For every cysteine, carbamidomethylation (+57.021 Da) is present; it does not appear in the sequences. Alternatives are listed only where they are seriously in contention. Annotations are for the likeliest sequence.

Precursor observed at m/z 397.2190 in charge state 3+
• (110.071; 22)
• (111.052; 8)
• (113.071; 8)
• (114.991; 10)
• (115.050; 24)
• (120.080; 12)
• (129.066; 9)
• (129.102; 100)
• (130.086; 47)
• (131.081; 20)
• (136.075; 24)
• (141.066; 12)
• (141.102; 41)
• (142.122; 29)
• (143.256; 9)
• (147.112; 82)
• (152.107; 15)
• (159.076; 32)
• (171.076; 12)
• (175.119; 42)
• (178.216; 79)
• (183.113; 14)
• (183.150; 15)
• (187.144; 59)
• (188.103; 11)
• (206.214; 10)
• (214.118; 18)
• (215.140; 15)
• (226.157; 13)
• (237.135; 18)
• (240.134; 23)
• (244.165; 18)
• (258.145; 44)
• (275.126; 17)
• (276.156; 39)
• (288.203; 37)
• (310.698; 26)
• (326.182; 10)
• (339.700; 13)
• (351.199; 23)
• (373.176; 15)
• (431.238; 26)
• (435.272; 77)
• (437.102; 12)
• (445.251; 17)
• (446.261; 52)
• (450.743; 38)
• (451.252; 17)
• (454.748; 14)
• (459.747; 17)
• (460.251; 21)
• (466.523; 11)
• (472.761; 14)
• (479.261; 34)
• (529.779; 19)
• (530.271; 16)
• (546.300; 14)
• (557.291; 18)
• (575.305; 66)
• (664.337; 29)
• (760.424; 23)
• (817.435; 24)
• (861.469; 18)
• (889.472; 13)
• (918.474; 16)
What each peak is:
- 147.112: y1 +K
- 276.156: y2 +E
- 446.261: y4 +GI
- 575.305: y5 +E
- 817.435: y6 +K[GG]
- 918.474: y7 +T
- 459.747: y7++
- 215.140: b2 +IT
- 129.102: y1-H2O
- 130.086: y1-NH3
- 258.145: y2-H2O
- 557.291: y5-H2O
- 450.743: y7-H2O++
- 479.261: y8-H2O++
- 529.779: y9-H2O++
- 530.271: y9-NH3++
- 187.144: a2
- 244.165: a3
Candidate: ITGTK[GG]EGIEK (0.99)
Molecular formula: C50H88N14O19
Matched intensity: 42%
Observed mass: 1188.635 Da
Residues whose order the peaks leave open: I1-T2, G7-I8

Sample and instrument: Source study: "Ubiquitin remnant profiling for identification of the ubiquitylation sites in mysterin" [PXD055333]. Taxonomy: Homo sapiens. Recorded for this sample: strain: HEK293T; material: cells; genotype: mysterin wild type overexpression; extract: K-ε-GG ubiquitin remnant peptide enrichment. The digest was prepared with trypsin. Tandem mass spectra were obtained on Orbitrap Fusion Lumos by means of HCD fragmentation.